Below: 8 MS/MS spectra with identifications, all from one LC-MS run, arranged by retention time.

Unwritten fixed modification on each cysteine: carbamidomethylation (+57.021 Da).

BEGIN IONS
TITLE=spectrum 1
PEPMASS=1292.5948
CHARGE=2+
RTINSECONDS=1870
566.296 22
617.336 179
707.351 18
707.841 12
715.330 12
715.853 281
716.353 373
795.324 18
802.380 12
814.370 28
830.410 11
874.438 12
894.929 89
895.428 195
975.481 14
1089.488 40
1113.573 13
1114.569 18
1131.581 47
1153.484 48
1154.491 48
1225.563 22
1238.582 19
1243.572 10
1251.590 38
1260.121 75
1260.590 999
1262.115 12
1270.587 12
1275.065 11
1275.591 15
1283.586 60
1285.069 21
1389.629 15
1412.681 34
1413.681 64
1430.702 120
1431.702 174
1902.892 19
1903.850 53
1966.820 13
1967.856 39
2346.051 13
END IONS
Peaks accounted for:
m/z 617.336: y5
m/z 874.438: y8
m/z 975.481: y9
m/z 1131.581: y10
m/z 1430.702: y13
m/z 715.853: y13(2+)
m/z 894.929: y17(2+)
m/z 1903.850: y18
m/z 795.324: b8
m/z 1153.484: b12
m/z 1966.820: b20
m/z 715.330: y6-17
m/z 1113.573: y10-18
m/z 1114.569: y10-17
m/z 1412.681: y13-18
m/z 1413.681: y13-17
m/z 707.351: y13-17(2+)
m/z 830.410: b9-64
m/z 1089.488: b12-64
m/z 1283.586: p-17(2+)
m/z 716.353: y13(2+) isotope
m/z 895.428: y17(2+) isotope
m/z 1154.491: b12 isotope
m/z 1431.702: y13 isotope
Potential peptides: {"AYGM[+15.9949]LGADVSGDPSDRTAADNQTVR at M+1": 0.90}
Molecular formula: C104H167N33O42S
Intensity explained: 58%
Cleavages seen: 7 of 24
Organism: Frankia alni

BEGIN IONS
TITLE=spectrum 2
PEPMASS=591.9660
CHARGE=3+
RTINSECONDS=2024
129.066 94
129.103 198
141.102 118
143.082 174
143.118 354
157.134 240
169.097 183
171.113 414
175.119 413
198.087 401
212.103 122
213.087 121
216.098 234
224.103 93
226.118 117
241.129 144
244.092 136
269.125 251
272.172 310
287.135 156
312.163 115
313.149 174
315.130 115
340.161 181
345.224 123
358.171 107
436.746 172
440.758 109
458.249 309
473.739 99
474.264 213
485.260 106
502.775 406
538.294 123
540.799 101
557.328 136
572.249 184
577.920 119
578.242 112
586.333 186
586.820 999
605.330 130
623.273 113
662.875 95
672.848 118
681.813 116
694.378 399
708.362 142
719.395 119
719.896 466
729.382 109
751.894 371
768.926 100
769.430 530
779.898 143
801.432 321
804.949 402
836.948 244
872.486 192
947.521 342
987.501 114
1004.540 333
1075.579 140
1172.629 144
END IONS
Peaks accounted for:
m/z 175.119: y1
m/z 272.172: y2
m/z 458.249: y3
m/z 694.378: y5
m/z 947.521: y8
m/z 474.264: y8(2+)
m/z 1004.540: y9
m/z 502.775: y9(2+)
m/z 1075.579: y10
m/z 538.294: y10(2+)
m/z 1172.629: y11
m/z 586.820: y11(2+)
m/z 672.848: y13(2+)
m/z 708.362: y14(2+)
m/z 129.066: b2
m/z 216.098: b3
m/z 287.135: b4
m/z 358.171: b5
m/z 198.087: b3-18
m/z 269.125: b4-18
m/z 340.161: b5-18
m/z 141.102: int(PA-28)
m/z 143.082: int(AA)
m/z 169.097: int(PA)
m/z 212.103: int(GPG)
m/z 213.087: int(DP)
m/z 226.118: int(PAG)
m/z 244.092: int(AGD)
m/z 315.130: int(AAGD)
Potential peptides: {"AGSAAAGDPAGPGVHVWPR at M+1": 0.99}
Molecular formula: C78H117N25O23
Intensity explained: 51%
Cleavages seen: 13 of 18
Organism: Frankia alni

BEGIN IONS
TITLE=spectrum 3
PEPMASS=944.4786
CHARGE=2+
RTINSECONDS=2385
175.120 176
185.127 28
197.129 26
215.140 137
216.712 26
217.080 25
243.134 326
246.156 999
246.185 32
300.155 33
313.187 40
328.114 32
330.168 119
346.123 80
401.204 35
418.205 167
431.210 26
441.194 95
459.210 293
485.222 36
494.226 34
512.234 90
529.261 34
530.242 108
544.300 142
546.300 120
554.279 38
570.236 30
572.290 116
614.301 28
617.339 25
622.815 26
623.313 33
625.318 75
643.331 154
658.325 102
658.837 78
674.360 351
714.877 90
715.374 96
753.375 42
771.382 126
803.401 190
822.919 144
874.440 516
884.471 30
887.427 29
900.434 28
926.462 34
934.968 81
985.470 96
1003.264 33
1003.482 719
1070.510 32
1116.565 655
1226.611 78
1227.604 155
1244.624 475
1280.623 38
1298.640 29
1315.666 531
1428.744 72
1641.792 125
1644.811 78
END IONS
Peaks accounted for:
m/z 175.120: y1
m/z 246.156: y2
m/z 418.205: y4
m/z 546.300: y5
m/z 617.339: y6
m/z 674.360: y7
m/z 803.401: y8
m/z 874.440: y9
m/z 1003.482: y10
m/z 1116.565: y11
m/z 1244.624: y12
m/z 622.815: y12(2+)
m/z 1315.666: y13
m/z 658.325: y13(2+)
m/z 1428.744: y14
m/z 714.877: y14(2+)
m/z 1644.811: y16
m/z 822.919: y16(2+)
m/z 887.427: y17(2+)
m/z 243.134: b2
m/z 459.210: b4
m/z 572.290: b5
m/z 643.331: b6
m/z 771.382: b7
m/z 884.471: b8
m/z 1641.792: b16
m/z 985.470: y10-18
m/z 1226.611: y12-18
m/z 1227.604: y12-17
m/z 614.301: y12-17(2+)
m/z 1298.640: y13-17
m/z 441.194: b4-18
m/z 554.279: b5-18
m/z 625.318: b6-18
m/z 753.375: b7-18
m/z 215.140: a2
m/z 544.300: a5
m/z 934.968: p-18(2+)
m/z 185.127: int(LA)
m/z 217.080: int(TD)
m/z 300.155: int(DLA)
m/z 313.187: int(LAQ)
m/z 328.114: int(ETD-18)
m/z 330.168: int(TDL)
m/z 346.123: int(ETD)
m/z 401.204: int(TDLA)
m/z 623.313: y12(2+) isotope
m/z 715.374: y14(2+) isotope
Potential peptides: {"LETDLAQLEAEGAKGDAR at M+1": 0.99}
Molecular formula: C78H131N23O31
Intensity explained: 92%
Cleavages seen: 15 of 17
Organism: Frankia alni

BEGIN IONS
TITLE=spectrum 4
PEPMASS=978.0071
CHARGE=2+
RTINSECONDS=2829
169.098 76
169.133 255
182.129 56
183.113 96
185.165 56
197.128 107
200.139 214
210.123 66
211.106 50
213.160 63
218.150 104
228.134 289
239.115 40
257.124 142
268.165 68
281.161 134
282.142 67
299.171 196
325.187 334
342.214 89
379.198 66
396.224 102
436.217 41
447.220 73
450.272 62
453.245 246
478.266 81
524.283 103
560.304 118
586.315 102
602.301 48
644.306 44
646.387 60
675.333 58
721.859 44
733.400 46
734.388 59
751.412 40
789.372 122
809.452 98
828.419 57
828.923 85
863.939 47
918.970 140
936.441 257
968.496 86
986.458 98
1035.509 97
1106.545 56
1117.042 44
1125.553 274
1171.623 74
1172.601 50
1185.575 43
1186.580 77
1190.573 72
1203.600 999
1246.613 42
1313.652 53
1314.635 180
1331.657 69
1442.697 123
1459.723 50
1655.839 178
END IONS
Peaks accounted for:
m/z 218.150: y2
m/z 447.220: y4
m/z 560.304: y5
m/z 675.333: y6
m/z 789.372: y7
m/z 936.441: y8
m/z 1035.509: y9
m/z 1106.545: y10
m/z 1203.600: y11
m/z 602.301: y11(2+)
m/z 1331.657: y12
m/z 1459.723: y13
m/z 1655.839: y15
m/z 828.419: y15(2+)
m/z 863.939: y16(2+)
m/z 228.134: b2
m/z 299.171: b3
m/z 396.224: b4
m/z 751.412: b7
m/z 1186.580: y11-17
m/z 1313.652: y12-18
m/z 1314.635: y12-17
m/z 1442.697: y13-17
m/z 210.123: b2-18
m/z 211.106: b2-17
m/z 281.161: b3-18
m/z 282.142: b3-17
m/z 379.198: b4-17
m/z 478.266: b5-17
m/z 733.400: b7-18
m/z 734.388: b7-17
m/z 200.139: a2
m/z 968.496: p-18(2+)
m/z 169.098: int(AP)
m/z 169.133: int(PV-28)
m/z 197.128: int(PV)
m/z 257.124: int(QQ)
m/z 268.165: int(VAP)
m/z 325.187: int(PVQ)
m/z 453.245: int(PVQQ)
m/z 644.306: int(PAVFND)
m/z 828.923: y15(2+) isotope
Potential peptides: {"QVAPVQQPAVFNDLNDAK at M+1": 0.99}
Molecular formula: C86H136N24O28
Intensity explained: 76%
Cleavages seen: 14 of 17
Organism: Frankia alni

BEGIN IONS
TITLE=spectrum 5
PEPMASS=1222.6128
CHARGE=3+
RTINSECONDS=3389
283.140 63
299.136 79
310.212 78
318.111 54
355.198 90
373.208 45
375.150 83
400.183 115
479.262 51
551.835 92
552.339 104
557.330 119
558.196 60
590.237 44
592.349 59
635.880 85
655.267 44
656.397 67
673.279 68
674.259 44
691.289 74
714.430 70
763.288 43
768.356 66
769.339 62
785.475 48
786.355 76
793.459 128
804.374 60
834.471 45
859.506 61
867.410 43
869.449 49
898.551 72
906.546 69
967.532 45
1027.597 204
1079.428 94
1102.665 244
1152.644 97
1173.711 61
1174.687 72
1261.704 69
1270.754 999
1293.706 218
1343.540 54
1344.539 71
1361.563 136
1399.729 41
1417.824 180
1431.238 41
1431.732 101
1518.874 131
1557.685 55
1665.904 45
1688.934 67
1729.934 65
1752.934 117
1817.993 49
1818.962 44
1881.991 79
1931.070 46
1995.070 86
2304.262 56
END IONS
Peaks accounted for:
m/z 373.208: y3
m/z 557.330: y5
m/z 656.397: y6
m/z 793.459: y7
m/z 906.546: y8
m/z 1102.665: y10
m/z 551.835: y10(2+)
m/z 1173.711: y11
m/z 1270.754: y12
m/z 635.880: y12(2+)
m/z 1417.824: y13
m/z 1518.874: y14
m/z 1665.904: y15
m/z 1752.934: y16
m/z 1881.991: y17
m/z 1995.070: y18
m/z 2304.262: y21
m/z 1152.644: y21(2+)
m/z 1293.706: y24(2+)
m/z 1431.238: y26(2+)
m/z 590.237: b6
m/z 691.289: b7
m/z 804.374: b8
m/z 1079.428: b10
m/z 1361.563: b13
m/z 1557.685: b15
m/z 355.198: y3-18
m/z 1688.934: y16-64
m/z 1817.993: y17-64
m/z 1931.070: y18-64
m/z 1261.704: y24-64(2+)
m/z 299.136: b3-18
m/z 400.183: b4-18
m/z 673.279: b7-18
m/z 674.259: b7-17
m/z 786.355: b8-18
m/z 1343.540: b13-18
m/z 1344.539: b13-17
m/z 283.140: int(PNA)
m/z 310.212: int(PVI)
m/z 375.150: int(TTGD)
m/z 479.262: int(PNAPV)
m/z 552.339: int(PVILE)
m/z 592.349: int(PNAPVI)
m/z 1431.732: y26(2+) isotope
Potential peptides: {"NTTTGDTLCDPNAPVILESM[+15.9949]TFPAPVIHVAIEPK at M+1": 0.99}
Molecular formula: C161H258N40O53S2
Intensity explained: 80%
Cleavages seen: 20 of 33
Organism: Frankia alni

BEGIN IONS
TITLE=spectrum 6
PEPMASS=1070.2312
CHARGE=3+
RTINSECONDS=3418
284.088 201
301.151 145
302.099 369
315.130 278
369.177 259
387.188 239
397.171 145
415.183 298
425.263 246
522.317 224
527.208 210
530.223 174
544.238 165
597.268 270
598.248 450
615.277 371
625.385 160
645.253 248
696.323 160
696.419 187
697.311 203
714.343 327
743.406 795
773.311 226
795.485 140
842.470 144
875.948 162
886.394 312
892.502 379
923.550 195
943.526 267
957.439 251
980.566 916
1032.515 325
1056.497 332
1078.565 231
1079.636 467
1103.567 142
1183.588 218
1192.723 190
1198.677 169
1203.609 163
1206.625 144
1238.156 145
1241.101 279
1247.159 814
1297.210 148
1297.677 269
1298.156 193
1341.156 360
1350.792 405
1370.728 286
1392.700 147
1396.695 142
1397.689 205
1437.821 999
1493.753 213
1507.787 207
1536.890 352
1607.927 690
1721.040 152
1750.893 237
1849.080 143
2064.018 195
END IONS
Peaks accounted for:
m/z 425.263: y3
m/z 625.385: y5
m/z 696.419: y6
m/z 795.485: y7
m/z 923.550: y9
m/z 980.566: y10
m/z 1079.636: y11
m/z 1192.723: y12
m/z 1350.792: y14
m/z 1437.821: y15
m/z 1536.890: y16
m/z 1607.927: y17
m/z 1849.080: y19
m/z 1247.159: y25(2+)
m/z 315.130: b3
m/z 544.238: b6
m/z 615.277: b7
m/z 714.343: b8
m/z 1238.156: y25-18(2+)
m/z 527.208: b6-17
m/z 597.268: b7-18
m/z 598.248: b7-17
m/z 697.311: b8-17
m/z 1507.787: b32-18(2+)
m/z 301.151: int(TGAA)
m/z 645.253: int(PMTAED)
Potential peptides: {"NAETGAAVPMTAEDQIAVSGTLVGGAVASIHLR at M+2": 0.90}
Molecular formula: C136H228N40O47S
Intensity explained: 49%
Cleavages seen: 17 of 32
Organism: Frankia alni

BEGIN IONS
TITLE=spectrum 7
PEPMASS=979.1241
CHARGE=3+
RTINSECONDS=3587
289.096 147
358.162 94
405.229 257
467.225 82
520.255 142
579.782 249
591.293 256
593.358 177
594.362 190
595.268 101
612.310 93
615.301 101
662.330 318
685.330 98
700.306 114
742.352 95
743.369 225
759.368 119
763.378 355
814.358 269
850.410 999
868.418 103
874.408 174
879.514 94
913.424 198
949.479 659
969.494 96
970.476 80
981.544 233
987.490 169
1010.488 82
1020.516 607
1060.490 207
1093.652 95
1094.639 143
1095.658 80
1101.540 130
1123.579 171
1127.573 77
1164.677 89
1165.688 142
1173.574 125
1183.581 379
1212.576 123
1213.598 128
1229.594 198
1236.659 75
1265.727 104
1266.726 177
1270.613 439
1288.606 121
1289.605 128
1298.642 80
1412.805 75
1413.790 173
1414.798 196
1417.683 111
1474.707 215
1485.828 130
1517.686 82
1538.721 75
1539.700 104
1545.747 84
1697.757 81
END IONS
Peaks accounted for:
m/z 405.229: y3
m/z 520.255: y4
m/z 591.293: y5
m/z 662.330: y6
m/z 763.378: y7
m/z 850.410: y8
m/z 949.479: y9
m/z 1020.516: y10
m/z 1183.581: y11
m/z 1270.613: y12
m/z 1417.683: y13
m/z 1474.707: y14
m/z 1545.747: y15
m/z 612.310: b8
m/z 874.408: b10
m/z 987.490: b11
m/z 1101.540: b12
m/z 1229.594: b14
m/z 1517.686: b17
m/z 467.225: b6-17
m/z 742.352: b9-17
m/z 1212.576: b14-17
m/z 289.096: int(GAC)
Potential peptides: {"IGAGNAGAFDINGACAGFSYAVSTAADMVR at M+1": 0.99}
Molecular formula: C125H192N36O42S2
Intensity explained: 53%
Cleavages seen: 18 of 29
Organism: Frankia alni

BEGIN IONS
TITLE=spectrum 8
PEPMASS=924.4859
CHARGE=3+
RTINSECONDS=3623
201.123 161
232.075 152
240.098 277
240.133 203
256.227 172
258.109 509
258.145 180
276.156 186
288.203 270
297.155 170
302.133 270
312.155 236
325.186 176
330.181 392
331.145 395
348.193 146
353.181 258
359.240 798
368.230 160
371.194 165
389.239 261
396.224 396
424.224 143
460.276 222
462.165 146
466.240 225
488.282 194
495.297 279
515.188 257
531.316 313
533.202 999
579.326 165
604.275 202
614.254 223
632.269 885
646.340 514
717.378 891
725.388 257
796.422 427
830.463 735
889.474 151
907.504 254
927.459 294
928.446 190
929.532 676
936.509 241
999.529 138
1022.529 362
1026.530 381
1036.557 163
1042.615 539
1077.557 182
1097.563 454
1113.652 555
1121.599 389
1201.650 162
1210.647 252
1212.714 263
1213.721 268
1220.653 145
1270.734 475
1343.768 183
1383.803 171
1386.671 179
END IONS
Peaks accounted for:
m/z 276.156: y2
m/z 389.239: y3
m/z 460.276: y4
m/z 531.316: y5
m/z 646.340: y6
m/z 717.378: y7
m/z 830.463: y8
m/z 929.532: y9
m/z 1042.615: y10
m/z 1113.652: y11
m/z 1212.714: y12
m/z 1343.768: y13
m/z 302.133: b3
m/z 462.165: b4
m/z 533.202: b5
m/z 632.269: b6
m/z 258.145: y2-18
m/z 515.188: b5-18
m/z 614.254: b6-18
m/z 604.275: a6
m/z 201.123: int(VT)
m/z 232.075: int(CA)
m/z 240.133: int(PAA)
m/z 258.109: int(ADA)
m/z 297.155: int(PAAG)
m/z 331.145: int(VCA)
m/z 371.194: int(LADA)
m/z 396.224: int(PAAGV)
m/z 1213.721: y12 isotope
Potential peptides: {"SDVCAVPAAGVVTEAMVALVLADAALEK at M+1": 0.99}
Molecular formula: C120H204N30O40S2
Intensity explained: 54%
Cleavages seen: 16 of 27
Organism: Frankia alni

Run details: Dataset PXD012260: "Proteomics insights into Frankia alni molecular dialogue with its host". The sample material stems from Frankia alni ACN14a. Sample details: strain: ACN14a. Digest: trypsin. Data acquired on Q Exactive.